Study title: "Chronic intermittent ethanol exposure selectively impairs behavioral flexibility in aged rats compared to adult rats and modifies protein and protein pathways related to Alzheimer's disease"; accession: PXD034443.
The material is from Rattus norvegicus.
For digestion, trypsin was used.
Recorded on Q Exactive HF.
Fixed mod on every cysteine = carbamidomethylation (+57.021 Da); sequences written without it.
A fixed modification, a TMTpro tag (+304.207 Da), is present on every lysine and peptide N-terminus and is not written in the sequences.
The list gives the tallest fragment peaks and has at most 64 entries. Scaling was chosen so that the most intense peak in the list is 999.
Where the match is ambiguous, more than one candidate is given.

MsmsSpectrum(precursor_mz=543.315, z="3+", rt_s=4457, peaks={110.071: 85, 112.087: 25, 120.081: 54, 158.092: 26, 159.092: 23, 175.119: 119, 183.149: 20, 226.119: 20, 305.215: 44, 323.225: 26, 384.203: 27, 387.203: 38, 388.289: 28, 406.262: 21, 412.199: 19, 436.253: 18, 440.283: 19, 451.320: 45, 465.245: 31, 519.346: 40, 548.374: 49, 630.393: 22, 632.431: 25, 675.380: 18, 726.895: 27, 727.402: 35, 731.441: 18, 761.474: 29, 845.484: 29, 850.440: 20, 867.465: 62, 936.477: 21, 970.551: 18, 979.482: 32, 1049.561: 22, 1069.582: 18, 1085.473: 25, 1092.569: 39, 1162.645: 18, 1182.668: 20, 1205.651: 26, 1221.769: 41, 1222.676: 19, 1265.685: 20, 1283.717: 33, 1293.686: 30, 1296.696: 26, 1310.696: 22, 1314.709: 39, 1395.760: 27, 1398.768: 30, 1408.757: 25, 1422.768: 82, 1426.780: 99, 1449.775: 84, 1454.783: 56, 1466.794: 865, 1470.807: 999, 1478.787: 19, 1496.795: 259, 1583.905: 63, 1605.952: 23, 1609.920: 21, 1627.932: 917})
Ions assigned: 175.12: y_1 +R, 630.39: y_6, 731.44: y_7 +T, 845.48: y_8 +N, 1222.68: y_11 +LLE[+21.9819], 406.26: b_1 +T, 519.35: b_2 +L, 632.43: b_3 +L, 1069.58: b_7, 1182.67: b_8 +I, 1283.72: b_9 +T, 158.09: y_1-NH3, 979.48: y_9-NH3, 1092.57: y_10-NH3, 1205.65: y_11-NH3, 1627.93: precursor, 112.09: R-NH3 immonium, 305.22: tag ion
Best candidate: TLLENTAITIGR with a sodium ion in place of a proton (+21.982 Da); the site is not settled
Est. probability: 40%
Runners-up: n/a